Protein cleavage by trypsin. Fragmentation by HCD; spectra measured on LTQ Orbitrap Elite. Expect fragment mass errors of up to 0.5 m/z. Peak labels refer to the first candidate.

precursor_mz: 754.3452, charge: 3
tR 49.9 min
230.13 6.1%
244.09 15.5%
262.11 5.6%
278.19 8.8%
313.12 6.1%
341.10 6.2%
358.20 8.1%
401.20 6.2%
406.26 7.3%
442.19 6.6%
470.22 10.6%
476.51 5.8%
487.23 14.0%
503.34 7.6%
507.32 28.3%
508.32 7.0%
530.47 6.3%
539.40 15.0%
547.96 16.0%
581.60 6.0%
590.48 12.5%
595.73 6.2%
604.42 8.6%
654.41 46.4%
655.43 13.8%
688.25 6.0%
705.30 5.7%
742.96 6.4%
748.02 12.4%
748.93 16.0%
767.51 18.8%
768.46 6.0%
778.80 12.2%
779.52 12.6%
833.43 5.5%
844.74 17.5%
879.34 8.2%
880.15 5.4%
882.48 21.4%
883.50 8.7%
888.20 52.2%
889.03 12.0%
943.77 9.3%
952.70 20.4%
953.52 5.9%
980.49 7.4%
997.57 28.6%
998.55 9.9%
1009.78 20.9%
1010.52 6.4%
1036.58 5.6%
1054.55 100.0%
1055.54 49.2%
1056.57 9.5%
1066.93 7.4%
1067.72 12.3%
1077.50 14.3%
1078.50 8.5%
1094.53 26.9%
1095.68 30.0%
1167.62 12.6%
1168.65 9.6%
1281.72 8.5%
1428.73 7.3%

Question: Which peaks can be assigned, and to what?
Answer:
1054.55: y9
888.20: y15++
1055.54: y9 isotope
654.41: y5
1095.68: y19++
997.57: y8
507.32: y4
1094.53: b10
882.48: y7
1009.78: y17++
952.70: y16++
767.51: y6
844.74: y14++
547.96: b10++
244.09: b3
1077.50: b10-NH3
487.23: b5
655.43: y5 isotope
1167.62: y10
748.02: b14++
778.80: y13++
470.22: b5-NH3
998.55: y8 isotope
1168.65: y10 isotope
278.19: y2
883.50: y7 isotope
604.42: b11++
1078.50: b10-NH3 isotope
1281.72: y11
358.20: b4
980.49: b9
1066.93: y18++
406.26: y3
1428.73: y12
508.32: y4 isotope
341.10: b4-NH3
768.46: y6 isotope
688.25: b7-NH3
705.30: b7
1036.58: y9-H2O
833.43: b8

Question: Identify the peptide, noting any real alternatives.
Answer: AGDNESMKFNIGDDLFTQMK
Confidence: 0.99

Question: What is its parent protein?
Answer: Glucanase (Ccel_0732, B8I7V4, Ruminiclostridium cellulolyticum), residues 297 to 316.